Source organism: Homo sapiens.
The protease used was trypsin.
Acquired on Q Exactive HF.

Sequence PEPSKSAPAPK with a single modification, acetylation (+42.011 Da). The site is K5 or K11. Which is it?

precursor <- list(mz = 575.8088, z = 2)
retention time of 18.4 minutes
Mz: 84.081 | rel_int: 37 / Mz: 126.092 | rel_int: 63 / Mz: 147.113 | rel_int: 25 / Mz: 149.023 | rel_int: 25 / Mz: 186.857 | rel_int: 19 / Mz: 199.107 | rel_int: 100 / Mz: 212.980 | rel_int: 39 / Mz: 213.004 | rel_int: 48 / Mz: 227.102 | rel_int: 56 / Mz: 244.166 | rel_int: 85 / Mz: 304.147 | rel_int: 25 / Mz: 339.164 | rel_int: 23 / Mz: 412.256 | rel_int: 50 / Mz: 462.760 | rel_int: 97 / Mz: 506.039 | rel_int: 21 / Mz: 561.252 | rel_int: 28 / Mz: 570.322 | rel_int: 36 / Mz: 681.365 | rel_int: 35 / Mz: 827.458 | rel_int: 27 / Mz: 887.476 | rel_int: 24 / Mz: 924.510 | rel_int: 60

Fits K5, not K11: y2+ at 244.166, y4+ at 412.256 and y6+ at 570.322. Answer: K5 (PEPSK(ac)SAPAPK).

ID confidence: very strong
Marked peaks: 147.113 [y1+ +K]; 244.166 [y2+ +P]; 412.256 [y4+ +PA]; 570.322 [y6+ +SA]; 827.458 [y8+ +SK(ac)]; 924.510 [y9+ +P]; 462.760 [y9++]; 227.102 [b2+ +PE]; 199.107 [a2+]; 84.081 [imm. K-NH3]; 126.092 [imm. K(ac)-NH3]